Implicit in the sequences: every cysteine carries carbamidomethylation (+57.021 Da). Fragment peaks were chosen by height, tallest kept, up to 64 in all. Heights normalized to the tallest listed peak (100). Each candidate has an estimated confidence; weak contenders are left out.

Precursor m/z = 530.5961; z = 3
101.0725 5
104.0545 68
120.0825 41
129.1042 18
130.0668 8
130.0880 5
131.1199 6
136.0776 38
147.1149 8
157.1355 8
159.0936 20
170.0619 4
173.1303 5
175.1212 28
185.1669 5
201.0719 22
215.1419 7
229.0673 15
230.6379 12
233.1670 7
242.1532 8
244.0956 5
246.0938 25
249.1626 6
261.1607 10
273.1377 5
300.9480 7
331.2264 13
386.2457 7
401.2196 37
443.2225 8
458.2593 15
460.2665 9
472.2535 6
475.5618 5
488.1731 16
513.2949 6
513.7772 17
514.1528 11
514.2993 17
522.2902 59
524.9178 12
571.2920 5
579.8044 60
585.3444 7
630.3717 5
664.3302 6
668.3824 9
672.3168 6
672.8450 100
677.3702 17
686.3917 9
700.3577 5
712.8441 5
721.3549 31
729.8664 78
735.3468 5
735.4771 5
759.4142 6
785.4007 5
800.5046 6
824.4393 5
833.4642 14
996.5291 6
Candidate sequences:
* MNWDQLLNDERR [99%]
Modifications: none | Formula: C66H104N22O22S | Calculated mass: 1588.7416 Da | Intensity explained: 58% | Backbone bonds with an ion: 8 of 11 | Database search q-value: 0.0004 | Source protein: Deoxyguanosinetriphosphate triphosphohydrolase (RAK27_15375, A0AAW9K611) | Order taken from the database: L6-D9
Ion assignments:
ion	m/z
y1	175.12
y2	331.23
y3	460.27
y3²⁺	230.64
y7²⁺	458.26
y8²⁺	522.29
y9²⁺	579.80
y10²⁺	672.85
y11²⁺	729.87
b2	246.09
y5-NH3	672.32
y6-NH3	785.40
y8-NH3²⁺	513.78
y9-NH3²⁺	571.29
y10-NH3²⁺	664.33
y11-NH3²⁺	721.35
b2-NH3	229.07
precursor-NH3³⁺	524.92
QL internal	242.15
DQ internal	244.10
immonium Q	101.07
immonium M	104.05
immonium W	159.09

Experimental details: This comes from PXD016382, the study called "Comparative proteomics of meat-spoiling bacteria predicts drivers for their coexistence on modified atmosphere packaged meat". The sample: material: bacterial cells; medium: meat simulation medium; time: exponential growth phase. Enzyme: trypsin. For these measurements the instrument was Q Exactive HF-X and fragmentation was done by HCD.